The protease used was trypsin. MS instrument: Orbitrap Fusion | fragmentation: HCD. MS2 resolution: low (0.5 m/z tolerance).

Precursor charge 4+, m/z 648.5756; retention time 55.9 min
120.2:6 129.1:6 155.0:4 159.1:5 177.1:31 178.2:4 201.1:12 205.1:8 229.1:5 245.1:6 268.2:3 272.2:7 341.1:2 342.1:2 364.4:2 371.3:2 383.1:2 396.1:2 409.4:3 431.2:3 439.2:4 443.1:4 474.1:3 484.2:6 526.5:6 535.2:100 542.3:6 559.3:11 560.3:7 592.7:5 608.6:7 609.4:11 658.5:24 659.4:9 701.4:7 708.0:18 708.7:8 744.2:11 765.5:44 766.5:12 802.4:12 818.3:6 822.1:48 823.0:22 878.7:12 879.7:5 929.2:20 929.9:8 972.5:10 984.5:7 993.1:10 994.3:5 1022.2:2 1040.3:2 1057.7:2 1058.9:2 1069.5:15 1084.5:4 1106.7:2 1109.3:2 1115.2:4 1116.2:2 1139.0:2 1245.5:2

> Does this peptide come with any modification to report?
None to report.

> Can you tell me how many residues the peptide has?
Number of residues: 23.

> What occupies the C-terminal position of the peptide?
Lysine [K].

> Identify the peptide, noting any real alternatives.
GFGTDEQTIIDVVANRSNDQRQK (confidence 0.99)

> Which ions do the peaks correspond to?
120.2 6 imm. F
129.1 6 y1-H2O
155.0 4 ?
159.1 5 ?
177.1 31 a2
178.2 4 ?
201.1 12 ?
205.1 8 b2
229.1 5 ?
245.1 6 ?
268.2 3 ?
272.2 7 ?
341.1 2 ?
342.1 2 ?
364.4 2 ?
371.3 2 ?
383.1 2 ?
396.1 2 ?
409.4 3 ?
431.2 3 y3
439.2 4 ?
443.1 4 ?
474.1 3 ?
484.2 6 ?
526.5 6 ?
535.2 100 ?
542.3 6 ?
559.3 11 y4
560.3 7 ?
592.7 5 ?
608.6 7 ?
609.4 11 ?
658.5 24 y11++
659.4 9 ?
701.4 7 ?
708.0 18 y12++
708.7 8 ?
744.2 11 y19+++
765.5 44 y13++
766.5 12 ?
802.4 12 ?
818.3 6 b8-H2O
822.1 48 y14++
823.0 22 ?
878.7 12 y15++
879.7 5 ?
929.2 20 y16++
929.9 8 ?
972.5 10 ?
984.5 7 ?
993.1 10 y17++
994.3 5 ?
1022.2 2 ?
1040.3 2 ?
1057.7 2 y18++
1058.9 2 ?
1069.5 15 ?
1084.5 4 ?
1106.7 2 ?
1109.3 2 ?
1115.2 4 y19++
1116.2 2 ?
1139.0 2 ?
1245.5 2 ?

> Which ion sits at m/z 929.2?
m/z 929.2, ion y16++, the last 16 residues (TIIDVVANRSNDQRQK), charge 2+.